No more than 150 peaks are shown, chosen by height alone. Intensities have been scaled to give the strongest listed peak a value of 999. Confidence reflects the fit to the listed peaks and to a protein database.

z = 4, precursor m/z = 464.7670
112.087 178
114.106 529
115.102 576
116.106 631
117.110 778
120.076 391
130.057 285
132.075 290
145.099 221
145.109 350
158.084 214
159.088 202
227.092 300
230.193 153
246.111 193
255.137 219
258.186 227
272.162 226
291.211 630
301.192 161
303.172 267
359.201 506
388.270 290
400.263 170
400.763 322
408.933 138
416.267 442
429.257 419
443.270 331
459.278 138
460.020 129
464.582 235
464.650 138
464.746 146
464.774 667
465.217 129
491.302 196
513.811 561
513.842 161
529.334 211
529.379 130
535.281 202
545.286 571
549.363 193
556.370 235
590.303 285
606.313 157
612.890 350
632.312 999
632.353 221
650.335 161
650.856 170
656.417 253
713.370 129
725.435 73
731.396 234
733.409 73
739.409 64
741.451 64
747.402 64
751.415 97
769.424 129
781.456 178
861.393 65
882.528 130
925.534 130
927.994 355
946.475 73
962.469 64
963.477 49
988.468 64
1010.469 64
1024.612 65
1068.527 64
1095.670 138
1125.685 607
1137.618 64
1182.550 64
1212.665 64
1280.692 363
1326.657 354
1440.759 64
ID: (itraq4)-IGNVK(itraq4)PEVVSWSPR (very strong)
Error: -9.2 ppm; Intensity explained: 42%; Precursor neutral mass: 1855.039 Da; Residues whose order the peaks leave open: I1-N3, V4-K5, P6-E7, S12-R14
Identified fragments: y3 = 359.201, y4 = 545.286, y5 = 632.312, y6 = 731.396, b3 = 429.257, b5^2 = 400.763, b7^2 = 513.811, b8 = 1125.685, b9^2 = 612.890, y6-H2O = 713.370, precursor^4 = 464.774, immonium R-NH3 = 112.087, tag ion = 145.109, reporter = 114.106, reporter = 115.102, reporter = 116.106, reporter = 117.110

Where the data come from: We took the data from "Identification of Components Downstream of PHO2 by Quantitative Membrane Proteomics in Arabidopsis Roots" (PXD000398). Sample source (organism): Arabidopsis thaliana. Sample details: material: root; fraction: SCX fraction 48. Protease used: trypsin. Acquired on TripleTOF 5600.